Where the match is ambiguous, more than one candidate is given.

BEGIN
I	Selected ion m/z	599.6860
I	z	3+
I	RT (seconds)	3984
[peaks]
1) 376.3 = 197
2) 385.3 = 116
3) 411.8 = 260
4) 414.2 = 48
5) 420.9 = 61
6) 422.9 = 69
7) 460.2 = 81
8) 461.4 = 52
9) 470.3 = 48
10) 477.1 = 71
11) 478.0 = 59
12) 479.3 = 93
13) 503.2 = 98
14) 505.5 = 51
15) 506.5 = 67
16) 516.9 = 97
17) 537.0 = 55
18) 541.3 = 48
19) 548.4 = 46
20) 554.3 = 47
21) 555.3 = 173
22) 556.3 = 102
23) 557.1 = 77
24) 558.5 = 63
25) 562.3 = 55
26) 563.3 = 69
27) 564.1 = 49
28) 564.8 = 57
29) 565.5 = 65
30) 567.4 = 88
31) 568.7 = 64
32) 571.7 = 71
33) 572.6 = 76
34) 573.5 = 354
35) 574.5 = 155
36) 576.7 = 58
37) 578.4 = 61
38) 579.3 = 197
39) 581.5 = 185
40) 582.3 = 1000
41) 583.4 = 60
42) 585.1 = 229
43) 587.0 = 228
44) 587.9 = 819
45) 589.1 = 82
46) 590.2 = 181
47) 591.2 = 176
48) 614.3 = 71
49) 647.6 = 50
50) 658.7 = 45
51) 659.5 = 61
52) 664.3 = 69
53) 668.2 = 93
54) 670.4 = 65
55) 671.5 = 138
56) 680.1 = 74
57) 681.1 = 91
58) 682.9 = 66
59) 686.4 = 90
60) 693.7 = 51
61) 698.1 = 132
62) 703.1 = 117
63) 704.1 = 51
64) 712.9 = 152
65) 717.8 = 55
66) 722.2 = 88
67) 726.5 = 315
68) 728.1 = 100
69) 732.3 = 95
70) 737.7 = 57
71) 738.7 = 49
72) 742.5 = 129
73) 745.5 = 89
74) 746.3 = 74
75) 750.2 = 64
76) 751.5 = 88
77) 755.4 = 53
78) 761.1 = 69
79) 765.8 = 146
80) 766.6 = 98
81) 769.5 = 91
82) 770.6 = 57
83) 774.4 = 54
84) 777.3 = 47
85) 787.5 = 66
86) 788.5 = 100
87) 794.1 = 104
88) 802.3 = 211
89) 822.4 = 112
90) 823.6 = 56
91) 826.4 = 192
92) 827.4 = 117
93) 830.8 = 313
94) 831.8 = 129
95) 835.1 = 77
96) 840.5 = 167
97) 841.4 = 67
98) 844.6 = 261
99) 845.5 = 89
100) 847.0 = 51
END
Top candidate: HGC(+57.02)TVLTALGTILK(+57.02)KK
Confidence: 35%
Also possible: HGC(+57.02)TVLTALGTILKK(+57.02)K 30%; something else 35%
Neutral mass: 1796.036 Da
Peak labels for the leading candidate:
ion	m/z
y3+	460.2
y8++	479.3
b5+	555.3
y4+	573.5
y4+ isotope	574.5
b6+	668.2
y12++	671.5
y5+	686.4
y13++	722.2
b7+ or y6-H2O+	769.5
y14++	802.3
y15++	830.8
b8+	840.5
b8+ isotope	841.4
y7+	844.6
y7+ isotope	845.5

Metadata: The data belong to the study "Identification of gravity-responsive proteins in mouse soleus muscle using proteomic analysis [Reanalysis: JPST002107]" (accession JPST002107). Species: Mus musculus. Protein digestion was performed with trypsin. Instrument: LTQ Orbitrap Elite; fragmentation: CID. Low-resolution MS/MS; allow 0.5 m/z on fragment masses.